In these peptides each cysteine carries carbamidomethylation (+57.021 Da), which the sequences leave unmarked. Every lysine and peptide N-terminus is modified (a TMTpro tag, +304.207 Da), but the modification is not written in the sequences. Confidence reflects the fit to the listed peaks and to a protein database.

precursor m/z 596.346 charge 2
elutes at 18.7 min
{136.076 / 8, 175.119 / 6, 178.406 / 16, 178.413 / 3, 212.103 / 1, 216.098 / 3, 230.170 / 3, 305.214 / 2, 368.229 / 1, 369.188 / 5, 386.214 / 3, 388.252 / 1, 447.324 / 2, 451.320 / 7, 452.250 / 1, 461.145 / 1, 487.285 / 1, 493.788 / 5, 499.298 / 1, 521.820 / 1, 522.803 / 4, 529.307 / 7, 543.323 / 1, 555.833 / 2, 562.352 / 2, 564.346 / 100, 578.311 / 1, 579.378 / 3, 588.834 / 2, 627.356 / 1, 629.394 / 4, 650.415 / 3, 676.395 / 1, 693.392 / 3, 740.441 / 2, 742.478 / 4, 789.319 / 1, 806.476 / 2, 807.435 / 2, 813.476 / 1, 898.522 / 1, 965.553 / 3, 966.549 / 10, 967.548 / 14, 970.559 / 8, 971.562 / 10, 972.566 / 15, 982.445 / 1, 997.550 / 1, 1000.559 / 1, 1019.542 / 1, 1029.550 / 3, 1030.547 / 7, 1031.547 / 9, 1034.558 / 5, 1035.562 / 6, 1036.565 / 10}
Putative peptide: M(+15.99)LQIPNR (confidence 0.90)
PTMs: oxidation on M1 | Matched intensity: 41% | Bond coverage: 5 of 6 | Neutral mass: 1190.677 Da | Order not fixed by the main ion series: P5-N6
Peak labels: 175.119 is y1; 386.214 is y3; 499.298 is y4; 627.356 is y5; 740.441 is y6; 452.250 is b1; 693.392 is b3; 806.476 is b4; 369.188 is y3-NH3; 629.394 is b3-CH4SO; 742.478 is b4-CH4SO; 564.346 is p-CH4SO²⁺; 305.214 is whole tag

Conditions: In terms of species, the sample is from Homo sapiens. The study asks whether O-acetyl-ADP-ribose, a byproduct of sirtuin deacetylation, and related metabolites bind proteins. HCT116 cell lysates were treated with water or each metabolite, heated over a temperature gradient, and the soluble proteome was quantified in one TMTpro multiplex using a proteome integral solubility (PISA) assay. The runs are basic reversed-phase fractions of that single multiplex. Sample details: strain: HCT116; material: cell lysate; extract: soluble fraction after 48-58 °C heat gradient; multiplexed treatments: water control, O-acetyl-ADP-ribose, ADP-ribose, nicotinamide, NAD, AMP (1 mM each). Digestion: trypsin. Note that the data were acquired on Orbitrap Fusion Lumos with HCD fragmentation.